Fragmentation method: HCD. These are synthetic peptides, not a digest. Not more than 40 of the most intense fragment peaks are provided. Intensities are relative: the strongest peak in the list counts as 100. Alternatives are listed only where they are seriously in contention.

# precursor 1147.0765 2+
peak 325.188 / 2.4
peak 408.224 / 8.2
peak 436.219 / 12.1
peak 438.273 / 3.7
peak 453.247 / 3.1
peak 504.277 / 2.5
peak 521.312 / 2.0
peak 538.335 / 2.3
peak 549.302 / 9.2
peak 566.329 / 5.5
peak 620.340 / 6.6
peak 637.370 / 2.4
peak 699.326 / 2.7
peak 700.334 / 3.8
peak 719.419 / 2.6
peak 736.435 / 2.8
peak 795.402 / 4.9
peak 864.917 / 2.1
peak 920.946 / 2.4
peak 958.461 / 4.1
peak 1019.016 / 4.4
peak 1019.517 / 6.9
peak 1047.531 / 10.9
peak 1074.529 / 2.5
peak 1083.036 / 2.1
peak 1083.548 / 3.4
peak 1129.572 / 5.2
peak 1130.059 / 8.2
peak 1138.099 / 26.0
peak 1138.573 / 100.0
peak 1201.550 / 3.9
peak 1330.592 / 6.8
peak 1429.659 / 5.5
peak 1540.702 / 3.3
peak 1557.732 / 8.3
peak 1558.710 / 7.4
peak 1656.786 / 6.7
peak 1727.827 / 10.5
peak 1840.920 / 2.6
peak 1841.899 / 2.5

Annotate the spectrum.
  325.19 internal AGPV
  436.22 b5-NH3
  453.25 b5
  504.28 y4
  538.34 a6
  549.30 b6-NH3
  566.33 b6
  620.34 b7-NH3
  637.37 b7
  719.42 b8-NH3
  736.44 b8
  795.40 y7
  920.95 y16(2+)
  958.46 y8
  1019.02 y18(2+)
  1019.52 y18(2+)+i
  1047.53 y19(2+)
  1074.53 y20-NH3(2+)
  1083.04 y20(2+)
  1138.57 parent-NH3(2+)
  1201.55 y10
  1330.59 y11
  1429.66 y12
  1540.70 y13-NH3
  1557.73 y13
  1656.79 y14
  1727.83 y15
  1840.92 y16

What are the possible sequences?
QAGPVIAVQVENEYGSFNKDK, probability 0.99